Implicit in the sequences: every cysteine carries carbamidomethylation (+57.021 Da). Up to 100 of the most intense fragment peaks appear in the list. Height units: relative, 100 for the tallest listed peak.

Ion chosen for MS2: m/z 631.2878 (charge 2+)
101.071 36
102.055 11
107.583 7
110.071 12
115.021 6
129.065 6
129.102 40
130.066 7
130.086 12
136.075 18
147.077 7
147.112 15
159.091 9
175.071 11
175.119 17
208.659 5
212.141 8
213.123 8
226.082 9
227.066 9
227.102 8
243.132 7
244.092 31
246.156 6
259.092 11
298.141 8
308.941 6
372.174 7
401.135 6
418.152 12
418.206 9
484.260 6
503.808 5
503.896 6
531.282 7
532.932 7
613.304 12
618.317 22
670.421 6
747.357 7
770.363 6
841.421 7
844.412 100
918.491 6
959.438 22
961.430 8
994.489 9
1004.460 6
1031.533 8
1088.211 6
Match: SSQDPESLQDR - confident, 99%
Mods: none; Molecular formula: C49H80N16O23; Error: +2.2 ppm; Protein match: Plasma protease C1 inhibitor (SERPING1, P05155); Observed mass: 1260.561 Da; Termini: one end was not made by the enzyme; Order not fixed by the main ion series: Q9-D10
Peak identities: 101.071 -> imm Q; 102.055 -> imm E; 147.077 -> a2; 175.071 -> b2; 175.119 -> y1; 401.135 -> b4-NH3; 418.152 -> b4; 418.206 -> y3; 531.282 -> y4; 618.317 -> y5; 747.357 -> y6; 844.412 -> y7; 959.438 -> y8

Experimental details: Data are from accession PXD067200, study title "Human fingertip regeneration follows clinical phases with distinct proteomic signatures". Species sampled: Homo sapiens. Experimental condition: material: wound fluid; clinical group: fingertip amputation wound; treatment: silicone finger cap. Protease for the digest: trypsin. The instrument used was Q Exactive HF.